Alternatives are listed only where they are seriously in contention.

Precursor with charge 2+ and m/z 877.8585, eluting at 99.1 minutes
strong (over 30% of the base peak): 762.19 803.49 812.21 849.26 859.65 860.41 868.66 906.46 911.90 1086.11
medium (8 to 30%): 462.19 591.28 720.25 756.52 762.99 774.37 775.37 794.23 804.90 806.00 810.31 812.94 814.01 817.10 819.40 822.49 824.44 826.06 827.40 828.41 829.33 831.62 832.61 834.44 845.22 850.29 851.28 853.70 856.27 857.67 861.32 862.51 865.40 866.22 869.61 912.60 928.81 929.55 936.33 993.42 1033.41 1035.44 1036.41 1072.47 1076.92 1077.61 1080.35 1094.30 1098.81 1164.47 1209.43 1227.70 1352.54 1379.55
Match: C[Carbamidomethyl]LEGMEESGSEGLDEL (99%)
Elemental formula: C69H111N17O32S2
Precursor error: +0.1 ppm
Explained intensity: 27%
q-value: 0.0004
Protein match: Cytosolic non-specific dipeptidase (CNDP2, Q96KP4)
Measured neutral mass: 1753.702 Da
Order taken from the database: C1-E3, G4-M5, G12-L13, D14-L16
Fragment assignments: 591.28 = b_5, 720.25 = b_6, 762.19 = y_7, 819.40 = y_8, 849.26 = b_7, 850.29 = b_7 iso1, 868.66 = p-H2O²⁺, 906.46 = y_9, 936.33 = b_8, 993.42 = b_9, 1035.44 = y_10, 1036.41 = y_10 iso1, 1080.35 = b_10, 1164.47 = y_11, 1209.43 = b_11, 1352.54 = y_13, 1379.55 = b_13

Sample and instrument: The sample was obtained from Homo sapiens. Sample conditions: method: Orbitrap Fusion Lumos, chymotrypsin digest, CID. Digestion was done with chymotrypsin. The method of fragmentation was CID. Low-resolution MS/MS; allow 0.5 m/z on fragment masses.